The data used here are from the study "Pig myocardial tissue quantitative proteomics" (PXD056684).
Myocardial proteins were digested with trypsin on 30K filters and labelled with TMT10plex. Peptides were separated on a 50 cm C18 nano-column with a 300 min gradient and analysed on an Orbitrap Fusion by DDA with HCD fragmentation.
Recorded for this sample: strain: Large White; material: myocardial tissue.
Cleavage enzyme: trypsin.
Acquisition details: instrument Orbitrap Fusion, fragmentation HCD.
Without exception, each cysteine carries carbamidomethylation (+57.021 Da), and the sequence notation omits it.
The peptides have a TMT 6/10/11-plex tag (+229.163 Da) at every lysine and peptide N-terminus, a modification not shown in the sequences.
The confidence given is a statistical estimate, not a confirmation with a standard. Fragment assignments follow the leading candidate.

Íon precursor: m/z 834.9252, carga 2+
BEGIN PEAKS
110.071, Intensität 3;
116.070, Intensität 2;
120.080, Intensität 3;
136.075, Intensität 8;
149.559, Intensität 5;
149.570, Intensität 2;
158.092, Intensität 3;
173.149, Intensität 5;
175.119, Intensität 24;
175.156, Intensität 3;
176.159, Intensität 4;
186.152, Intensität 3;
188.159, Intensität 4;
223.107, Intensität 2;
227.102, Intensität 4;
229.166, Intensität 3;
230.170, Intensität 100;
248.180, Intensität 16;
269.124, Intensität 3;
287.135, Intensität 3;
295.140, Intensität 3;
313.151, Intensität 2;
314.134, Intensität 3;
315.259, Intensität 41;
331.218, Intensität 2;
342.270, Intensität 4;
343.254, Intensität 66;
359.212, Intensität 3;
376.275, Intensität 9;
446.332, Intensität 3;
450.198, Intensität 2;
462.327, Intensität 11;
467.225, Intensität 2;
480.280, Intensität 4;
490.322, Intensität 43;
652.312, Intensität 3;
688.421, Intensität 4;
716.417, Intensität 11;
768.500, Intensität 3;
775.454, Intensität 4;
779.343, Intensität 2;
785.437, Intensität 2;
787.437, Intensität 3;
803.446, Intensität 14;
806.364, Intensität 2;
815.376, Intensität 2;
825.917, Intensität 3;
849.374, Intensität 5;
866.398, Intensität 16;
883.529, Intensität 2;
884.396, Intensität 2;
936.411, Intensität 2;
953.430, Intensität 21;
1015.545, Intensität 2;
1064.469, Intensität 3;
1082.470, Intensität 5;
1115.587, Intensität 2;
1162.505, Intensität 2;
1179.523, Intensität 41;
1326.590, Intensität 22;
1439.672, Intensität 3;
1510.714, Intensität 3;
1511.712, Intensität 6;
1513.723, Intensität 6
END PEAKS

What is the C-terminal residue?
That is arginine (R).

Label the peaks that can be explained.
immonium F 120.080
immonium Y 136.075
y_1-NH3 158.092
y_1 175.119
int PE 227.102
tag ion 230.170
y_2-NH3 287.135
int PGGT 313.151
int PES 314.134
a_1 315.259
b_1 343.254
y_3-NH3 450.198
a_2 462.327
y_3 467.225
b_2 490.322
a_4 688.421
b_4 716.417
a_5 775.454
b_5-H2O 785.437
b_5 803.446
p-H2O++ 825.917
y_8-NH3 849.374
y_8 866.398
y_9-NH3 936.411
y_9 953.430
y_10-H2O 1064.469
y_10 1082.470
b_9 1115.587
y_11-NH3 1162.505
y_11 1179.523
y_12 1326.590

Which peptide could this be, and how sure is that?
* IFPESPGGTSYER (confident)

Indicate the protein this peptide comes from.
NADH dehydrogenase [ubiquinone] 1 beta subcomplex subunit 9 (A0A8D1V2C8), residues 123 to 135; number of other genes with the same peptide: 7.

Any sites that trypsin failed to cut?
The peptide contains none.

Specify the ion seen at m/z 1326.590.
The ion observed at m/z 1326.590 is y_12. It represents the last 12 residues (FPESPGGTSYER), charge 1+.

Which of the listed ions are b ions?
b1, b2, b4, b5 and b9.